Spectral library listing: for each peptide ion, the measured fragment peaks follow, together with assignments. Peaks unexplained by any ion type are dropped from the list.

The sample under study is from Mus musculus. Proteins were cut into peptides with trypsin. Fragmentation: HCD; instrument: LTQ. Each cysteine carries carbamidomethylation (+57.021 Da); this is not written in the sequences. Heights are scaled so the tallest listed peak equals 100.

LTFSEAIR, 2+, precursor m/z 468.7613
157.134 | 2 (internal-AI-CO)
158.092 | 2 (y1-NH3)
175.119 | 14 (y1)
185.129 | 1 (internal-AI)
187.145 | 32 (a2)
197.129 | 6 (b2-H2O)
207.113 | 4 (internal-FS-CO)
215.139 | 16 (b2)
217.097 | 1 (internal-FS-H2O)
221.129 | 10 (internal-TF-CO)
231.113 | 2 (internal-TF-H2O)
235.108 | 3 (internal-FS)
249.124 | 2 (internal-TF)
271.177 | 3 (y2-NH3)
288.119 | 3 (internal-SEA)
288.203 | 3 (y2)
342.214 | 2 (y3-NH3)
344.197 | 2 (b3-H2O)
346.141 | 1 (internal-FSE-H2O)
359.241 | 14 (y3)
364.151 | 1 (internal-FSE)
401.204 | 1 (internal-SEAI)
403.214 | 1 (y7-H2O++)
435.188 | 4 (internal-FSEA)
488.284 | 13 (y4)
557.305 | 2 (y5-H2O)
575.316 | 53 (y5)
704.374 | 4 (y6-H2O)
705.355 | 3 (y6-NH3)
722.384 | 100 (y6)
805.421 | 4 (y7-H2O)
823.432 | 39 (y7)
Estimated probability: 0.99